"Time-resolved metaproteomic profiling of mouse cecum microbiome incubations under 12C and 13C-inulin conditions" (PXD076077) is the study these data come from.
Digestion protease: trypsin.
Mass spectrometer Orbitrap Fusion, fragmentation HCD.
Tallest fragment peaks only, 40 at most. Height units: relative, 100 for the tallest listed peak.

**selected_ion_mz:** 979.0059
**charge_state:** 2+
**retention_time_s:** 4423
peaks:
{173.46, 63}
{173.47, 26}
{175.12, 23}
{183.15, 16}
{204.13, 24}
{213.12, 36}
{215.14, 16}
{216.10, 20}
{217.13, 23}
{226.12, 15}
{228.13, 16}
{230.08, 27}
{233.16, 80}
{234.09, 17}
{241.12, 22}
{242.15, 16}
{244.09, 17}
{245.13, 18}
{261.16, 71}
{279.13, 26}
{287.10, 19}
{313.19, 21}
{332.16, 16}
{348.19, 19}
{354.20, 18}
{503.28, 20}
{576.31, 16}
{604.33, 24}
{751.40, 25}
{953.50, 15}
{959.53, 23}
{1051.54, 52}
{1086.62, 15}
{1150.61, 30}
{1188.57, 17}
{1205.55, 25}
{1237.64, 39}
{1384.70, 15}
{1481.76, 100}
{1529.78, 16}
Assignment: FLSQPFSVATQFTGLEGK
Match confidence: 99%
Competing matches: none found
Modifications: none; Chemical formula: C91H137N21O27; Mass error: -1.0 ppm; Share of listed intensity explained: 54%; Bonds covered: 11 of 17; Observed mass: 1955.997 Da
Interpreted peaks:
204.13,y2
216.10,internal-SQ
217.13,internal-PF-CO
226.12,internal-QP
233.16,a2
245.13,internal-PF
261.16,b2
332.16,internal-PFS
348.19,b3
503.28,y5
604.33,y6
751.40,y7
1051.54,y10
1150.61,y11
1237.64,y12
1384.70,y13
1481.76,y14